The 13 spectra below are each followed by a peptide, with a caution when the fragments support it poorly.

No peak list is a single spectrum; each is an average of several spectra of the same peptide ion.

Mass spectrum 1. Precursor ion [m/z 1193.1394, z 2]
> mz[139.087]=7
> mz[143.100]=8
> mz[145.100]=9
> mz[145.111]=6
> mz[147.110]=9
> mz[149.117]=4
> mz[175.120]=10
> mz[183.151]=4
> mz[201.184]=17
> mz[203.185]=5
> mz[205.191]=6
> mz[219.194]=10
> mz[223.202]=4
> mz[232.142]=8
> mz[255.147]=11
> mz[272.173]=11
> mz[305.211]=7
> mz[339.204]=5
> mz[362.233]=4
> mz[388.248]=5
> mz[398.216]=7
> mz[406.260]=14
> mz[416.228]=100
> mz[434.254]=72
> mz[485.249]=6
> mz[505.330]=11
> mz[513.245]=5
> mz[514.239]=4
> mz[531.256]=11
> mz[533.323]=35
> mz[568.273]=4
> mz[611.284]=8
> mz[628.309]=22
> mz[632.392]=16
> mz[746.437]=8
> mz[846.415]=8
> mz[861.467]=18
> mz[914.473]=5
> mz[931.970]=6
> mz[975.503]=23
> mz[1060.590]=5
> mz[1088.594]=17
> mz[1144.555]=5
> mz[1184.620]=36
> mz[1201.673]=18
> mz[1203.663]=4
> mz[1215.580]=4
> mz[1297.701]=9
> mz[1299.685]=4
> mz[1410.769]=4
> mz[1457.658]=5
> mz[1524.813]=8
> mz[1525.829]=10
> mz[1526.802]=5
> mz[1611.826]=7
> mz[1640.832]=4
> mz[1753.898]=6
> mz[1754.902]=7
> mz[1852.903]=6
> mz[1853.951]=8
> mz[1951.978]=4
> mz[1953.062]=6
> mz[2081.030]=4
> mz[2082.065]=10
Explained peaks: y1 +R (175.120), y2 +P (272.173), y4 +GS (416.228), y5 +N[Deamidated] (531.256), y6 +P (628.309), y8 +AF (846.415), y11 +PLQ (1184.620), y12 +L (1297.701), y13 +I (1410.769), y14 +N (1524.813), y16 +ND (1753.898), b1 +[iTRAQ8plex]-E (434.254), b2 +V (533.323), b3 +V (632.392), b4 +N (746.437), b5 +D (861.467), b6 +N (975.503), b7 +I (1088.594), b8 +L (1201.673), y2-NH3 (255.147), y4-H2O (398.216), y5-H2O (513.245), y5-NH3 (514.239), y6-NH3 (611.284), b15-NH3 (1953.062), a1 (406.260), a2 (505.330), a7 (1060.590), PLQ internal (339.204), intact tag (305.211), y14 iso1 (1525.829), y16 iso1 (1754.902)
Proposed sequence: [iTRAQ8plex]-EVVNDNILPLQAFPN[Deamidated]GSPR
Reliability: 0.99
Protein match: Bifunctional glutathionylspermidine synthetase/amidase (gss, P0AES0)
Location: 92-110

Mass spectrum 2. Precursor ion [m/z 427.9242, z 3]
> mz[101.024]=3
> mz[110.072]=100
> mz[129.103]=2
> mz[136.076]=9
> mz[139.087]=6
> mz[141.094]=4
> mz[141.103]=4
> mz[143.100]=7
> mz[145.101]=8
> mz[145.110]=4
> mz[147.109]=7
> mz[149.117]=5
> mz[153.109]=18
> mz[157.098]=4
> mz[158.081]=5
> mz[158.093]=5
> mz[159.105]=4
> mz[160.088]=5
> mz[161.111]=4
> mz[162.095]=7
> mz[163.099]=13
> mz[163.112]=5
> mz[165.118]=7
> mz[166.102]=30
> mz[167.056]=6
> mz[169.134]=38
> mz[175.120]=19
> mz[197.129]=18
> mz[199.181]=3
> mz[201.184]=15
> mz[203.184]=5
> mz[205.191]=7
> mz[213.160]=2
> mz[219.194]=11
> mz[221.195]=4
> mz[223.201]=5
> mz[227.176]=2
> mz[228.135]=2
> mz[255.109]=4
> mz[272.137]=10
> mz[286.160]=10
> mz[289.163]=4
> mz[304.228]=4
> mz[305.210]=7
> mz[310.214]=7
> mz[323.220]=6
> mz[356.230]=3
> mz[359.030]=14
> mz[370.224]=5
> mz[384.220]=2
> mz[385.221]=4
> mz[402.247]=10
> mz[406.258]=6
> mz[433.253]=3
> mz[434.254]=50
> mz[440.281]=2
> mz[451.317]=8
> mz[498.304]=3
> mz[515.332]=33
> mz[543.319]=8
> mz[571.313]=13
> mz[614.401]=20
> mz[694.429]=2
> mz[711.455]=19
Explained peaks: y1 +R (175.120), y2 +N (289.163), y3 +L (402.247), y4 +L (515.332), y5 +V (614.401), y6 +P (711.455), y6++ (356.230), b1 +[iTRAQ8plex]-E (434.254), b2 +H (571.313), b2++ (286.160), b4++ +PV (384.220), y1-NH3 (158.093), y2-NH3 (272.137), y3-NH3 (385.221), y4-NH3 (498.304), y6-NH3 (694.429), a1 (406.258), a2 (543.319), PV-CO internal (169.134), PV internal (197.129), LL-CO internal (199.181), VL internal (213.160), LL internal (227.176), LN internal (228.135), PVL internal (310.214), VLLN internal (440.281), imm H (110.072), intact tag (305.210)
Proposed sequence: [iTRAQ8plex]-EHPVLLNR
Reliability: 0.99
Protein match: DNA-directed RNA polymerase subunit beta' (rpoC, P0A8T7)
Location: 418-425

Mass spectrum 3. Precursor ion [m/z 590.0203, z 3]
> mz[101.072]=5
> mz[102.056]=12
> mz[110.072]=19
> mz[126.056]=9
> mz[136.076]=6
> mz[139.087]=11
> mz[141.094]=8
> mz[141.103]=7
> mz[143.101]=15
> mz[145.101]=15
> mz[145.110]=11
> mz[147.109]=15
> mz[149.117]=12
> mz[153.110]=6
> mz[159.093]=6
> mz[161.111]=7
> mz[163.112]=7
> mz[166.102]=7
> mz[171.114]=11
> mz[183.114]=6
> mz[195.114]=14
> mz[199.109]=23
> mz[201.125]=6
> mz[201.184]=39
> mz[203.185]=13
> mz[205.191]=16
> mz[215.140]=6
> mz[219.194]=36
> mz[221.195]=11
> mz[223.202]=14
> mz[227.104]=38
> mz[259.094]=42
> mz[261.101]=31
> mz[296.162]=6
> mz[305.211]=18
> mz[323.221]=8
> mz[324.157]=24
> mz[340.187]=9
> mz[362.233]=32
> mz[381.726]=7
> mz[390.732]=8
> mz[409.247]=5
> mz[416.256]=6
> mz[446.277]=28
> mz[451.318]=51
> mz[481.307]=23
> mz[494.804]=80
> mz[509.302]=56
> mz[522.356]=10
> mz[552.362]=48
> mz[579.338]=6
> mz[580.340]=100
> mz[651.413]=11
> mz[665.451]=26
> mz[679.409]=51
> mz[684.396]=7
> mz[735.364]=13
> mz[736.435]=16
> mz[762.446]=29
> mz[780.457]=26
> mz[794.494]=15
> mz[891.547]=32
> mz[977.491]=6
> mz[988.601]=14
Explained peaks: y1 +K[iTRAQ8plex] (451.318), y2 +T (552.362), y3 +L (665.451), y4 +E (794.494), y5 +P (891.547), y5++ (446.277), y6 +P (988.601), y6++ (494.804), b1 +[iTRAQ8plex]-G (362.233), b2 +F (509.302), b3 +A (580.340), b4 +V (679.409), b5 +T (780.457), b5-H2O (762.446), a2 (481.307), a4 (651.413), AV internal (171.114), VT-H2O internal (183.114), PP internal (195.114), TP internal (199.109), VT internal (201.125), LT internal (215.140), PE internal (227.104), TPP internal (296.162), PPE internal (324.157), PEL internal (340.187), imm E (102.056), intact tag (305.211)
Proposed sequence: [iTRAQ8plex]-GFAVTPPELTK[iTRAQ8plex]
Reliability: 0.99
Protein match: 2,3-bisphosphoglycerate-dependent phosphoglycerate mutase (gpmA, P62707)
Location: 118-128

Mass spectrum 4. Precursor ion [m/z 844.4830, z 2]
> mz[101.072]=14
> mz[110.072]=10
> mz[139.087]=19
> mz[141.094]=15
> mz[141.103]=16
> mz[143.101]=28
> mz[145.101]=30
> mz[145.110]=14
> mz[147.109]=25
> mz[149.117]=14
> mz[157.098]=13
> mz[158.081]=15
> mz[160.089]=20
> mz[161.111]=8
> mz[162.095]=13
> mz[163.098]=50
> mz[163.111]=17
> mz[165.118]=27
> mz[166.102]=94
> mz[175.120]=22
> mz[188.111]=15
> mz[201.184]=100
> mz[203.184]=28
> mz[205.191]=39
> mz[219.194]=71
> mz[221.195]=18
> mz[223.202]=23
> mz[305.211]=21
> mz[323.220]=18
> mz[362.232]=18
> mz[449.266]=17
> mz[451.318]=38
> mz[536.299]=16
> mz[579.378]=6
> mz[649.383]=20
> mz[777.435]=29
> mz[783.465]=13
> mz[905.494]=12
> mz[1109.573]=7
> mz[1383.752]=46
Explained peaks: y1 +K[iTRAQ8plex] (451.318), y2 +Q (579.378), y4 +GF (783.465), b1 +[iTRAQ8plex]-G (362.232), b2 +S (449.266), b3 +S (536.299), b4 +L (649.383), b5 +Q (777.435), b6 +Q (905.494), b8 +GF (1109.573), imm Q (101.072), intact tag (305.211)
Proposed sequence: [iTRAQ8plex]-GSSLQQGFQK[iTRAQ8plex]
Reliability: 0.99
Protein match: Translation initiation factor IF-2 (infB, P0A705)
Location: 292-301

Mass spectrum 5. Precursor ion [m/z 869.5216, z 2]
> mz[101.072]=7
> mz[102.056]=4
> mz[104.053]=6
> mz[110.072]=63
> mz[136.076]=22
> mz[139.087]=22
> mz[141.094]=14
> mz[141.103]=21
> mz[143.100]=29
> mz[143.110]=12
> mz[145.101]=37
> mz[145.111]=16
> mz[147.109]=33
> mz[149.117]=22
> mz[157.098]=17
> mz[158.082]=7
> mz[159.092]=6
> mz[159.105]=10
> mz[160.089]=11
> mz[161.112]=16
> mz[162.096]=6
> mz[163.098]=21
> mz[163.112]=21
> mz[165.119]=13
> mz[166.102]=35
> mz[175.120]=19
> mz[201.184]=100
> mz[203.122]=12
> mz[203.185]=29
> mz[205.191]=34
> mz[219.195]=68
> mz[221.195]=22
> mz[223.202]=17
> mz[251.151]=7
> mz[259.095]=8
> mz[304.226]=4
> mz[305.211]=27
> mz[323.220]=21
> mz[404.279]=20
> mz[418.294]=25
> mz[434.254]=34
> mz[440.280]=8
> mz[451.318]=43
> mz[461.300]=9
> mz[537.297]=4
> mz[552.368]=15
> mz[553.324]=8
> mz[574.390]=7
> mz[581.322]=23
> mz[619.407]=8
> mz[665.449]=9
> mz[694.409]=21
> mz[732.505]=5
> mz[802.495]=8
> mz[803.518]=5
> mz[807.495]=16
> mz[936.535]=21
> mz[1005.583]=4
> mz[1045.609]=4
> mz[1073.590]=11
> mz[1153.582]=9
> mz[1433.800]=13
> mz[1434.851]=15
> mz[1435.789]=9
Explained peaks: y1 +K[iTRAQ8plex] (451.318), y2 +T (552.368), y3 +L (665.449), b1 +[iTRAQ8plex]-E (434.254), b2 +F (581.322), b3 +I (694.409), b4 +L (807.495), b5 +E (936.535), b6 +H (1073.590), b6++ (537.297), a2 (553.324), a6 (1045.609), imm E (102.056), imm H (110.072), intact tag (305.211)
Proposed sequence: [iTRAQ8plex]-EFILEHLTK[iTRAQ8plex]
Reliability: 0.99
Protein match: Ribonuclease R (rnr, P21499)
Location: 22-30

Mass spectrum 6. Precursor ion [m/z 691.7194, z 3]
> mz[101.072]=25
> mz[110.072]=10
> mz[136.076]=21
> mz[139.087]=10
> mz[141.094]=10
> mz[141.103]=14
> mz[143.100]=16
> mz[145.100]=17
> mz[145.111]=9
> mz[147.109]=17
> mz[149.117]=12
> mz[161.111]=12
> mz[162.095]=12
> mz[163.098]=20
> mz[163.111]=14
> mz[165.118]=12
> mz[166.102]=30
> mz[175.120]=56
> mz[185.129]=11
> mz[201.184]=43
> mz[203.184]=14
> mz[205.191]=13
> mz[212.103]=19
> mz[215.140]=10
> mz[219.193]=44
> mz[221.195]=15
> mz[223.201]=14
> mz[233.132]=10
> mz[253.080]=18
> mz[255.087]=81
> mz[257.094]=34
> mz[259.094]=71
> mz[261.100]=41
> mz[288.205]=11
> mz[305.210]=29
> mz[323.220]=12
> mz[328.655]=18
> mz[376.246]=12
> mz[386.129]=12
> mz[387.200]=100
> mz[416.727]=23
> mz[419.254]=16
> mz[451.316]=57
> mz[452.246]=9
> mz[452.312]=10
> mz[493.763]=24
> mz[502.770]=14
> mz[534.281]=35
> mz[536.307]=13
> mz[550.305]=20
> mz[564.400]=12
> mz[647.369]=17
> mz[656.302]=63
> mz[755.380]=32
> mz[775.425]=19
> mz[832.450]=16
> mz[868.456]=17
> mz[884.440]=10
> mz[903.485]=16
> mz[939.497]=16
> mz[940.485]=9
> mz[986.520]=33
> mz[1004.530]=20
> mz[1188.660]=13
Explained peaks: y1 +K[iTRAQ8plex] (451.316), y2 +L (564.400), b1 +[iTRAQ8plex]-A (376.246), imm Q (101.072), intact tag (305.210), y1 iso1 (452.312)
Proposed sequence: [iTRAQ8plex]-ASEFSDGQALQALK[iTRAQ8plex]
Reliability: 0.60

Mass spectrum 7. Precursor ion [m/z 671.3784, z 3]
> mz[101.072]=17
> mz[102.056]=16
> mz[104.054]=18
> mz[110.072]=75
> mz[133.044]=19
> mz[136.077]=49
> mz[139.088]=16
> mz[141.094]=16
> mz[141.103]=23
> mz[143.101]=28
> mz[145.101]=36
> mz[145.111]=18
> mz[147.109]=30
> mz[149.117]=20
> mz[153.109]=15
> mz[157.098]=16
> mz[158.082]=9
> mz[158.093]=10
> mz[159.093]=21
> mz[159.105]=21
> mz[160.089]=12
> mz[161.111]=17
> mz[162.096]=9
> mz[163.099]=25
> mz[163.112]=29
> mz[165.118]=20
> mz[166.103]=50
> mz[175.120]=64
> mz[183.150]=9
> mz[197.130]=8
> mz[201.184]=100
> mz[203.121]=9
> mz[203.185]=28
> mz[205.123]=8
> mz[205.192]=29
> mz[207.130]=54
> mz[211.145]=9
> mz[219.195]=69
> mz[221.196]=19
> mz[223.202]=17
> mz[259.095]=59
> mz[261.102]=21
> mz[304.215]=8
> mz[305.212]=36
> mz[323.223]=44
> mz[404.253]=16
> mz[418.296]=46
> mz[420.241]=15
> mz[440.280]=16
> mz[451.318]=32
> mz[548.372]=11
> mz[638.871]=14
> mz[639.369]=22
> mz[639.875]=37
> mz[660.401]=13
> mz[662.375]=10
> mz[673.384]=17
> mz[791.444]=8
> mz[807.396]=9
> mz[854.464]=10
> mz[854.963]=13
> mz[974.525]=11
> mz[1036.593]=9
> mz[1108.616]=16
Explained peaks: y1 +R (175.120), y2++ +K[iTRAQ8plex] (304.215), y4++ +AE (404.253), y6 +WD (1108.616), b1 +[iTRAQ8plex]-I (418.296), b4 +GAN (660.401), b5 +M (791.444), y1-NH3 (158.093), imm E (102.056), imm M (104.054), imm W (159.093), intact tag (305.212)
Proposed sequence: [iTRAQ8plex]-IGANMIWDAEK[iTRAQ8plex]R
Reliability: 0.90
Protein match: Cysteine synthase A (cysK, P0ABK5)
Location: 45-56

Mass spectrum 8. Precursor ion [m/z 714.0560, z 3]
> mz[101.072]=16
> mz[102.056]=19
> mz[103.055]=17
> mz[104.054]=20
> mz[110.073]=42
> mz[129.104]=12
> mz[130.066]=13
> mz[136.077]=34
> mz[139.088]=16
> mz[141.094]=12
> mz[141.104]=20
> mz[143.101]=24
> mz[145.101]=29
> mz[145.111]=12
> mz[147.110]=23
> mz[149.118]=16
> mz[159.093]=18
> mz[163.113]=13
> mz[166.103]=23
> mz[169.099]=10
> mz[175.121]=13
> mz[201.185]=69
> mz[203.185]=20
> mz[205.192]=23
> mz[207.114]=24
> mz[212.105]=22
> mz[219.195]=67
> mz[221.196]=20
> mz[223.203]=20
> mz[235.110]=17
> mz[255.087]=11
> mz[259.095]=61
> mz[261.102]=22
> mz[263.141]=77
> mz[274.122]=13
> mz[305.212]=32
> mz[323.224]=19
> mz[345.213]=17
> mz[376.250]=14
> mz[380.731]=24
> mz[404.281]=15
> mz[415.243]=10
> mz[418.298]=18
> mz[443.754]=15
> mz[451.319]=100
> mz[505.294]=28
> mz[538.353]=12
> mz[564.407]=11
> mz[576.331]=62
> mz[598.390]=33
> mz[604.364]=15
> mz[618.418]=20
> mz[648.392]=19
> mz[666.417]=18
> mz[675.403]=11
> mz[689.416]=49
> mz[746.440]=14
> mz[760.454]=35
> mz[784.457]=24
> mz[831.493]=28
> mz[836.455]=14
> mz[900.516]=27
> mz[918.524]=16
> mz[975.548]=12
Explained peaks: y1 +K[iTRAQ8plex] (451.319), y2 +F (598.390), y4 +AD (784.457), b1 +[iTRAQ8plex]-A (376.250), b2 +E (505.294), b3 +A (576.331), b4 +I (689.416), b5 +A (760.454), b6 +A (831.493), b7 +S (918.524), b7-H2O (900.516), imm E (102.056), intact tag (305.212)
Proposed sequence: [iTRAQ8plex]-AEAIAASFGSFADFK[iTRAQ8plex]
Reliability: 0.99
Protein match: Superoxide dismutase [Fe] (sodB, P0AGD3)
Location: 94-108

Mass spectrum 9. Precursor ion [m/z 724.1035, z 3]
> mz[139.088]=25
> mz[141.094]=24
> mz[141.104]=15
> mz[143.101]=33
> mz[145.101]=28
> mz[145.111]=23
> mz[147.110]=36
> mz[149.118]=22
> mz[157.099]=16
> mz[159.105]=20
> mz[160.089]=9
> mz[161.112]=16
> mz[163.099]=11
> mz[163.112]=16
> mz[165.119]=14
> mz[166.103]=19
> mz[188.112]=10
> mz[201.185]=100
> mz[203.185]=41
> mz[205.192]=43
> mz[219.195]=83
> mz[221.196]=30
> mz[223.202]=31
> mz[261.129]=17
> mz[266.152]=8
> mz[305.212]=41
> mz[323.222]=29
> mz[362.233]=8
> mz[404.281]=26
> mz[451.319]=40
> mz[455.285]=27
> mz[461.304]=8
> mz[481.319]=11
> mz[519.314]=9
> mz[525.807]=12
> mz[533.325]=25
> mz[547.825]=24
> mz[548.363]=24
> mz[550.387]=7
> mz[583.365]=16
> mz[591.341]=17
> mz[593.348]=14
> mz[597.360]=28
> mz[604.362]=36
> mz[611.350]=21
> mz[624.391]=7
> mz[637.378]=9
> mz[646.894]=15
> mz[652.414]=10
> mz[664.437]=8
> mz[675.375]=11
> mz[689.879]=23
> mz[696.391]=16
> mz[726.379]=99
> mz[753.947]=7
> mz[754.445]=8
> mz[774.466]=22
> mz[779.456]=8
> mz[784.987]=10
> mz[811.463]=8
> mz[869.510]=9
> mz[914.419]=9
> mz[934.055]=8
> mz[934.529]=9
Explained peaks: y1 +K[iTRAQ8plex] (451.319), y2 +V (550.387), y3 +N (664.437), y4 +N[Deamidated] (779.456), b1 +[iTRAQ8plex]-G (362.233), b3++ +K[iTRAQ8plex]D (455.285), b4++ +Q (519.314), b5++ +G (547.825), b6++ +V (597.360), b7++ +V (646.894), b9++ +VN[Deamidated] (753.947), intact tag (305.212), b9++ iso1 (754.445)
Proposed sequence: [iTRAQ8plex]-GK[iTRAQ8plex]DQGVVVN[Deamidated]NVK[iTRAQ8plex]
Reliability: 0.90
Protein match: Periplasmic serine endoprotease DegP (degP, P0C0V0)
Location: 406-417

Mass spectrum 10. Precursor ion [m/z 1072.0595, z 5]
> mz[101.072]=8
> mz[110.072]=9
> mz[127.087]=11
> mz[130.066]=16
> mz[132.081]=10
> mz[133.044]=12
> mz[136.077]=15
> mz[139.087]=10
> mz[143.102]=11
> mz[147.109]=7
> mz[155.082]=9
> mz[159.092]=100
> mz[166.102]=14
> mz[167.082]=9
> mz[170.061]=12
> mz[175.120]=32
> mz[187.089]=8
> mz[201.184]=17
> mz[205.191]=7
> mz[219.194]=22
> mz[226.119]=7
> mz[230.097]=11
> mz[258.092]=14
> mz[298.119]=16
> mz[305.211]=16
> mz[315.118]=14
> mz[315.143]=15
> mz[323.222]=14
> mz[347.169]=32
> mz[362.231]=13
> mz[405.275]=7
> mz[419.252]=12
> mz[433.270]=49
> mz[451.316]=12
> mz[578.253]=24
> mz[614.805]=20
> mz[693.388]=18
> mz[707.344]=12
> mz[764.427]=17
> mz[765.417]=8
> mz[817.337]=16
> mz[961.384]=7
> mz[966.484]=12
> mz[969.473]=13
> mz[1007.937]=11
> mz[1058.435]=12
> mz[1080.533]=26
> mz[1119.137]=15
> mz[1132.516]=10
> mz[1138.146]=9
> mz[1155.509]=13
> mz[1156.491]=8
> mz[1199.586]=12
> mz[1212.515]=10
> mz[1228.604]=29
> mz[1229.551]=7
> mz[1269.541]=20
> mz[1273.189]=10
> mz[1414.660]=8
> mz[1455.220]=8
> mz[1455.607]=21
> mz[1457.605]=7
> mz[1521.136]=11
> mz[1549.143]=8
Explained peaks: y1 +R (175.120), y3 +GD (347.169), y7 (817.337), y9 +GS (961.384), y10 +P (1058.435), y11 +P (1155.509), y11++ (578.253), y12 +G (1212.515), y13 +G (1269.541), y14 +W (1455.607), y19++ (1007.937), y28++ (1549.143), b1 +[iTRAQ8plex]-G (362.231), b2 +A (433.270), b4 +PY (693.388), b5 +A (764.427), b7 +SD (966.484), b8 +N (1080.533), a2 (405.275), GP-CO internal (127.087), GP internal (155.082), PC[Carbamidomethyl]-CO internal (230.097), PC[Carbamidomethyl] internal (258.092), GPC[Carbamidomethyl] internal (315.118), WQ internal (315.143), imm Q (101.072), imm H (110.072), imm C(cam) (133.044), imm Y (136.077), imm W (159.092), intact tag (305.211)
Proposed sequence: [iTRAQ8plex]-GAPYASDNFWQMGDTGPC[Carbamidomethyl]GPC[Carbamidomethyl]TEIFYDHGDHIWGGPPGSPEEDGDR
Reliability: 0.90
Protein match: Alanine--tRNA ligase (alaS, P00957)
Location: 162-207

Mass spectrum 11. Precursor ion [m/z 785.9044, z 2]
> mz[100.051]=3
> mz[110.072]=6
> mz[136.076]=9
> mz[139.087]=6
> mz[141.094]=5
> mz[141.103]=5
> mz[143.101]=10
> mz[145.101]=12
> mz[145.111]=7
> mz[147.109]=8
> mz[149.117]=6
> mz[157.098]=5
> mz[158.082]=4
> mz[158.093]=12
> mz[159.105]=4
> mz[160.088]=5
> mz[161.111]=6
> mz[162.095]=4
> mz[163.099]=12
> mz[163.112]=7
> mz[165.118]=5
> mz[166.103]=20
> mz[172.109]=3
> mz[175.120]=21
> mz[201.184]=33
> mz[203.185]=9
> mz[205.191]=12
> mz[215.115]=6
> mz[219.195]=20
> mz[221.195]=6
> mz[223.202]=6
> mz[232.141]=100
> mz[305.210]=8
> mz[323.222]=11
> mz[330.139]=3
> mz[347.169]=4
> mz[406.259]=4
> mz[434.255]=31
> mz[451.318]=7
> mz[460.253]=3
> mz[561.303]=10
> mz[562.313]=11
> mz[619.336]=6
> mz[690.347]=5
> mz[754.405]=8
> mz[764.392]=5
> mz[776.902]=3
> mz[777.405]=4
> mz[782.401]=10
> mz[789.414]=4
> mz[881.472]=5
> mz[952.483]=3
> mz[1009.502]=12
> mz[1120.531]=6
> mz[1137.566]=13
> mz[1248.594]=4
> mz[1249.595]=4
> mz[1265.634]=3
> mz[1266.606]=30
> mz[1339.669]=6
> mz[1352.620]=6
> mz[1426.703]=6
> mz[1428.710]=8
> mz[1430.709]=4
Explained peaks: y1 +R (175.120), y2 +G (232.141), y3 +D (347.169), y4 +L (460.253), y5 +T (561.303), y6 +E (690.347), y7 +V (789.414), y8 +Y (952.483), y9 +G (1009.502), y10 +Q (1137.566), b1 +[iTRAQ8plex]-E (434.255), b2 +Q (562.313), b3 +G (619.336), b4 +Y (782.401), b5 +V (881.472), b9 (1339.669), y1-NH3 (158.093), y2-NH3 (215.115), y3-NH3 (330.139), y10-NH3 (1120.531), b4-H2O (764.392), a1 (406.259), a4 (754.405), parent-H2O++ (776.902), parent-NH3++ (777.405), imm Y (136.076), intact tag (305.210)
Proposed sequence: [iTRAQ8plex]-EQGYVETLDGR
Reliability: 0.99
Protein match: DNA polymerase I (polA, P00582)
Location: 811-821

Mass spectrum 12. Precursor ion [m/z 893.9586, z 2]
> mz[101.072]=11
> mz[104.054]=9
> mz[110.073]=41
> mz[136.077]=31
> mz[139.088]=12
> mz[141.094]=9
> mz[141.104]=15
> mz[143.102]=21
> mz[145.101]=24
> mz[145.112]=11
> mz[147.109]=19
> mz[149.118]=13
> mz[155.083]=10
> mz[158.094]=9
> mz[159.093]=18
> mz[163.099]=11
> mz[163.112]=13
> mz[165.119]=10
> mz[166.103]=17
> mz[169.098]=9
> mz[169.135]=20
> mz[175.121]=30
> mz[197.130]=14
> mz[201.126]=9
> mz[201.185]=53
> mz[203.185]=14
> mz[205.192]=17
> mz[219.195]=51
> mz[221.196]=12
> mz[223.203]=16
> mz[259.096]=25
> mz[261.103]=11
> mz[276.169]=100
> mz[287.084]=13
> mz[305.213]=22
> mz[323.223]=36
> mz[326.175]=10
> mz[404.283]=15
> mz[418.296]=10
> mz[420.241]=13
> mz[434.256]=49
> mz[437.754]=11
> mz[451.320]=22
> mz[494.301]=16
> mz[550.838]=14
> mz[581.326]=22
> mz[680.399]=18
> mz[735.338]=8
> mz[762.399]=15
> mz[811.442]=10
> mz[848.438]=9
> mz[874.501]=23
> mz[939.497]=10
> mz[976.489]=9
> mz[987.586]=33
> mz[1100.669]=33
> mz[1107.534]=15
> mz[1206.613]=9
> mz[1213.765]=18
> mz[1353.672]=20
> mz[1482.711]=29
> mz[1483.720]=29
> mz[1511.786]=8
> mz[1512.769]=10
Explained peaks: y1 +R (175.121), y2 +T (276.169), y6 (735.338), y7 +L (848.438), y8 +Q (976.489), y9 +M (1107.534), y10 +V (1206.613), y11 +F (1353.672), b1 +[iTRAQ8plex]-E (434.256), b2 +F (581.326), b3 +V (680.399), b4 +M (811.442), b5 +Q (939.497), b10 (1511.786), y1-NH3 (158.094), imm Q (101.072), imm M (104.054), imm W (159.093), intact tag (305.213), b10 iso1 (1512.769)
Proposed sequence: [iTRAQ8plex]-EFVMQLASWDTR
Reliability: 0.99
Protein match: ECA polysaccharide chain length modulation protein (wzzE, P0AG00)
Location: 103-114

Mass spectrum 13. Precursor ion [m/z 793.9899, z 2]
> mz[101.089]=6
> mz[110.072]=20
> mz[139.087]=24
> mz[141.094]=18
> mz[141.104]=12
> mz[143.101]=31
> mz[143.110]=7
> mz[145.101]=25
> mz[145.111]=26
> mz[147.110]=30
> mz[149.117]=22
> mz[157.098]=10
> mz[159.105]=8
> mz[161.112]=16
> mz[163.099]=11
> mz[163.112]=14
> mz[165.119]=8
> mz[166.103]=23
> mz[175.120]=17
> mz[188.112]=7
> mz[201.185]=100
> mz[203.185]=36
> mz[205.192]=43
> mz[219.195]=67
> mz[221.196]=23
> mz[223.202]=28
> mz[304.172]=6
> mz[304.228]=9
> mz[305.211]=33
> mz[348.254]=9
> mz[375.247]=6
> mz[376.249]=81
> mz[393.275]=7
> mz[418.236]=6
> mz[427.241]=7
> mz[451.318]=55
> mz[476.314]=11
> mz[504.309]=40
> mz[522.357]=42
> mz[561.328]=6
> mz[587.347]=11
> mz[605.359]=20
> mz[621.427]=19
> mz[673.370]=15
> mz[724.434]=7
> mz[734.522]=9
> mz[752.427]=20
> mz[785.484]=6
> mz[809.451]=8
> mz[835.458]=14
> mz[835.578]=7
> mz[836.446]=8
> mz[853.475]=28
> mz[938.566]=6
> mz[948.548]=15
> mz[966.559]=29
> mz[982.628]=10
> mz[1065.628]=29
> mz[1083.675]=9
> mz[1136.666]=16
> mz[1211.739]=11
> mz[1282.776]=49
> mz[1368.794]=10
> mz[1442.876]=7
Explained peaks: y1 +K[iTRAQ8plex] (451.318), y2 +A (522.357), y3 +V (621.427), y6 +FTL (982.628), y7 +T (1083.675), y8 +Q (1211.739), b1 +[iTRAQ8plex]-A (376.249), b2 +Q (504.309), b3 +T (605.359), b4 +F (752.427), b5 +T (853.475), b6 +L (966.559), b7 +V (1065.628), b8 +A (1136.666), b3-H2O (587.347), b5-H2O (835.458), b5-NH3 (836.446), b6-H2O (948.548), a1 (348.254), a2 (476.314), a4 (724.434), a6 (938.566), parent-NH3++ (785.484), intact tag (305.211)
Proposed sequence: [iTRAQ8plex]-AQTFTLVAK[iTRAQ8plex]
Reliability: 0.99
Protein match: Thiol peroxidase (tpx, P0A862)
Location: 25-33

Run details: Taxonomy: Escherichia coli. For these spectra the fragmentation method was HCD.